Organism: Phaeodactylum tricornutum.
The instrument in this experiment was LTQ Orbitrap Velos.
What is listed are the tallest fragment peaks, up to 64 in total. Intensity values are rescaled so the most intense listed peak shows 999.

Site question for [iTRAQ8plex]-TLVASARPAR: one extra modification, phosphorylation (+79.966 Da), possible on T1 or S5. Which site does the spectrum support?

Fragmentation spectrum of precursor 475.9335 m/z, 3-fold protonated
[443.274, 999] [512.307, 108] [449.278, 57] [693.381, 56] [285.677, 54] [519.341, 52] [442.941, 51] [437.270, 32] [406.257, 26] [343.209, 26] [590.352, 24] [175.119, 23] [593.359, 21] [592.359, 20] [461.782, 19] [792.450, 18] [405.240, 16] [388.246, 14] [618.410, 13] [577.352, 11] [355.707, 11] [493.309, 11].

Site: S5. Peptide: [iTRAQ8plex]-TLVAS[Phospho]ARPAR. ion(s): b1 at 406.257, b2 at 519.341 and b3 at 618.410 | fits: S5 | does not fit: T1.

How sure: near certain
Fragment annotation: precursor-H3PO4+++ (443.274); y5++ (285.677); b2 (519.341); b1 (406.257); y3 (343.209); y1 (175.119); y9-H3PO4++ (461.782); y8-H3PO4++ (405.240); b3 (618.410); b9-H3PO4++ (577.352); y7-H3PO4++ (355.707); b7-H3PO4++ (493.309)